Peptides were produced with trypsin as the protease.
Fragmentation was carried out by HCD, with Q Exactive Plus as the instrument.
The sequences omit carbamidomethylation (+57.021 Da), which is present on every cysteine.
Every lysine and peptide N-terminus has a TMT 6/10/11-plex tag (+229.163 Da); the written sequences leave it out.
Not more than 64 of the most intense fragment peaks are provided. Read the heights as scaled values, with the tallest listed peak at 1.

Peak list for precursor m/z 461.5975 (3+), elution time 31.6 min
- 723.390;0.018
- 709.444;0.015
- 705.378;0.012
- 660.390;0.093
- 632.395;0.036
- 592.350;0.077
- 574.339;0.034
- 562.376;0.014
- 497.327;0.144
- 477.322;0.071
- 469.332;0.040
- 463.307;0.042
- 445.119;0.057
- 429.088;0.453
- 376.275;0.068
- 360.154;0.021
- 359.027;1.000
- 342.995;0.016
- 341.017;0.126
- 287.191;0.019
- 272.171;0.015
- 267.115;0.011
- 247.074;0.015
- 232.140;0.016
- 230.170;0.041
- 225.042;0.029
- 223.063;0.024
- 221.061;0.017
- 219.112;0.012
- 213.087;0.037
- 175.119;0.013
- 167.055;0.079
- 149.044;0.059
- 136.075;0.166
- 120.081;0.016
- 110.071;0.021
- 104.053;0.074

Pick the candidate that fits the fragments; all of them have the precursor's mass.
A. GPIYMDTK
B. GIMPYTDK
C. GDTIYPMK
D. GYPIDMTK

Answer: A
Matches among the b and y ions: 7 for A, 3 for B, 2 for C and 5 for D.

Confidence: 99%
Assigned peaks: 104.053 (Imm-M), 136.075 (Imm-Y), 230.170 (tag ion), 287.191 (b_1), 376.275 (y_1), 469.332 (a_3), 477.322 (y_2), 497.327 (b_3), 574.339 (y_3-H2O), 592.350 (y_3), 632.395 (a_4), 660.390 (b_4), 705.378 (y_4-H2O), 723.390 (y_4)